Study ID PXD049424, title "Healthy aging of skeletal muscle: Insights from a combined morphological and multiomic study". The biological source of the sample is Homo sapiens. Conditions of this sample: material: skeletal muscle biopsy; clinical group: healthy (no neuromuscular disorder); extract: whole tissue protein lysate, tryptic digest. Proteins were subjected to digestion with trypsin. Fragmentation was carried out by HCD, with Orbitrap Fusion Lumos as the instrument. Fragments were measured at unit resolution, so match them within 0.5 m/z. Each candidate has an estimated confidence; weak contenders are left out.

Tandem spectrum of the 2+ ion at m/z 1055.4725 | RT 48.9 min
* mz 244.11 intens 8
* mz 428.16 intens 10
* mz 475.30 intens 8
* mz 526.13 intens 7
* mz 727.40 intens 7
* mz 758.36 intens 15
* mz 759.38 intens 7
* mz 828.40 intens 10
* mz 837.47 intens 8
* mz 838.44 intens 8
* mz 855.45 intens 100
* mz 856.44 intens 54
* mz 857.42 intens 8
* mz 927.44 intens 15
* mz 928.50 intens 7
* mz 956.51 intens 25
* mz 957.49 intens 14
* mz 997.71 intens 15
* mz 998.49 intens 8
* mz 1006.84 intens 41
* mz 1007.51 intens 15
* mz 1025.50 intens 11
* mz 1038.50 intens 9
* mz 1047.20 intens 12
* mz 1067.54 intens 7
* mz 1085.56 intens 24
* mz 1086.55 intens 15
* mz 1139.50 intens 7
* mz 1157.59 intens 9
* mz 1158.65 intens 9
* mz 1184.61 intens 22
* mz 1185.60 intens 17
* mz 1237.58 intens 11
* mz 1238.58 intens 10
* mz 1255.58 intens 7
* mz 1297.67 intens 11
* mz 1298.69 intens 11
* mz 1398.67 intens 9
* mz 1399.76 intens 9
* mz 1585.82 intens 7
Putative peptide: KDS(ph)DWTLVETPPGEEQAK, 90%
PTMs: phosphorylation on S3 | Molecular formula: C88H137N22O36P | Error: +0.0 ppm | Explained intensity: 87% | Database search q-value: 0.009 | Observed mass: 2108.930 Da
Fragment ions:
- b2, 244.11
- b4-98, 428.16
- y4, 475.30
- b4, 526.13
- y7, 758.36
- y7 13C, 759.38
- b7-98, 828.40
- y8-18, 837.47
- y8-17, 838.44
- y8, 855.45
- y8 13C, 856.44
- b8-98, 927.44
- b8-98 13C, 928.50
- y9, 956.51
- y9 13C, 957.49
- p-98^2+, 1006.84
- b8-18, 1007.51
- b8, 1025.50
- y10-18, 1067.54
- y10, 1085.56
- y10 13C, 1086.55
- b10-98, 1157.59
- y11, 1184.61
- y11 13C, 1185.60
- b10-18, 1237.58
- b10-18 13C, 1238.58
- b10, 1255.58
- y12, 1297.67
- y12 13C, 1298.69
- y13, 1398.67
- y13 13C, 1399.76